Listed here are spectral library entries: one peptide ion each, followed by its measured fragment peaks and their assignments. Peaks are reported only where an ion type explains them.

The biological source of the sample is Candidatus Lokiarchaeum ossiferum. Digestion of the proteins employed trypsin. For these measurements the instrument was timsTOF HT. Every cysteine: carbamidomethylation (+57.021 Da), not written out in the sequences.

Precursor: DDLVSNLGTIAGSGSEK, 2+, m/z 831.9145
344.1424 [0.45] "b3"
415.2188 [0.07] "a4"
443.2149 [0.31] "b4"
507.2431 [0.05] "y5"
512.2278 [0.07] "b5-H2O"
564.2660 [0.20] "y6"
610.8115 [0.05] "y13++"
626.2754 [0.25] "b6-H2O"
627.2620 [0.06] "b6-NH3"
635.3013 [0.53] "y7"
644.2847 [0.06] "b6"
660.3428 [0.07] "y14++"
660.8466 [0.07] "y14++ isotope"
729.3818 [0.06] "a7"
748.3856 [0.17] "y8"
757.3665 [0.30] "b7"
797.3605 [0.05] "b8-NH3"
823.3975 [0.15] "parent-NH3++"
849.4297 [0.16] "y9"
898.4322 [0.04] "b9-NH3"
906.4527 [1.00] "y10"
1019.5388 [0.28] "y11"
1133.5781 [0.26] "y12"
1220.6104 [0.63] "y13"
Certainty: 0.99